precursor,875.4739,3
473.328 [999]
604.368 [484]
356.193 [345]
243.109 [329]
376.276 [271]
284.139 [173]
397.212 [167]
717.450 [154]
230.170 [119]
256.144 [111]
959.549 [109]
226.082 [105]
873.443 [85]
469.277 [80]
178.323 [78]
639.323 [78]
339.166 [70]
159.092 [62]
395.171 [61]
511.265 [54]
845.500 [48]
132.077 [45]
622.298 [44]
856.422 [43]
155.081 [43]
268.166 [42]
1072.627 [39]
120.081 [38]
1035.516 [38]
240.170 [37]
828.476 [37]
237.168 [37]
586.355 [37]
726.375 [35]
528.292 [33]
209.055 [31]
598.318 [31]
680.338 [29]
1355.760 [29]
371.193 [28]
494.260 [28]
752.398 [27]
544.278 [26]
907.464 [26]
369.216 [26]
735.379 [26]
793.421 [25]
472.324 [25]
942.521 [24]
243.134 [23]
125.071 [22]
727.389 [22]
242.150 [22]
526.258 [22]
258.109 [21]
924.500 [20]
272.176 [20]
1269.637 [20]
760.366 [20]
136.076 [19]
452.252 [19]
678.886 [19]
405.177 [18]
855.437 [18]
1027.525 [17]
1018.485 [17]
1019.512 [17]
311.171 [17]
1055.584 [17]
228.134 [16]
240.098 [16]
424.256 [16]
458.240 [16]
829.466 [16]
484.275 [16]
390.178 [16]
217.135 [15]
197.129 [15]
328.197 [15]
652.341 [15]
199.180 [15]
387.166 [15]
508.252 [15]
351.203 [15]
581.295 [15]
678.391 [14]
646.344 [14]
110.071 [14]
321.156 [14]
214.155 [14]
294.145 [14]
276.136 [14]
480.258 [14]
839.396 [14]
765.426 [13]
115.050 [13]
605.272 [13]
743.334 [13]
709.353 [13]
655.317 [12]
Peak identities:
  376.276 y1 +K[+229.1629]
  473.328 y2 +P
  237.168 y2++
  604.368 y3 +M
  717.450 y4 +I
  845.500 y5 +Q
  959.549 y6 +N
  1072.627 y7 +L
  1355.760 y9 +PW
  678.391 y9++
  243.109 b2 +NQ
  356.193 b3 +L
  469.277 b4 +I
  598.318 b5 +E
  726.375 b6 +Q
  873.443 b7 +F
  1027.525 b9 +PG
  1269.637 b11 +IE
  586.355 y3-H2O
  828.476 y5-NH3
  942.521 y6-NH3
  226.082 b2-NH3
  339.166 b3-NH3
  452.252 b4-NH3
  581.295 b5-NH3
  709.353 b6-NH3
  855.437 b7-H2O
  856.422 b7-NH3
  328.197 a3
  155.081 internal PG
  214.155 internal QL-CO
  228.134 internal LN
  240.098 internal EQ-H2O
  242.150 internal QL
  243.134 internal IE
  256.144 internal PW-CO
  258.109 internal EQ
  268.166 internal PGI
  276.136 internal QF
  284.139 internal PW
  371.193 internal IEQ
  387.166 internal EQF-H2O
  405.177 internal EQF
  484.275 internal QLIE
  494.260 internal PGIEP
  511.265 internal PWLN
  639.323 internal PWLNQ
  680.338 internal PGIEPW
  120.081 imm. F
  159.092 imm. W
  230.170 whole tag
Candidate sequences: {"NQLIEQFPGIEPWLNQIMPK[+229.1629]": 0.99}
Mods: a TMT 6/10/11-plex tag on K20
Chemical formula: C119[13C]4H191N28[15N]O32S
Calculated monoisotopic mass: 2623.4035 Da
Precursor mass error: -1.4 ppm
Matched intensity: 78%
Protein: Malignant T-cell-amplified sequence 1 (MCTS1, Q9ULC4)
Position in protein: 27-46
Protein's organism: Homo sapiens

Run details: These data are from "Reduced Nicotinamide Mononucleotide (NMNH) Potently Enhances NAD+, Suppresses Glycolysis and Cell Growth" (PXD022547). organism=Homo sapiens. Recorded for this sample: material: cultured cells. Protease for the digest: trypsin. Note that the data were acquired on Orbitrap Fusion Lumos with HCD fragmentation.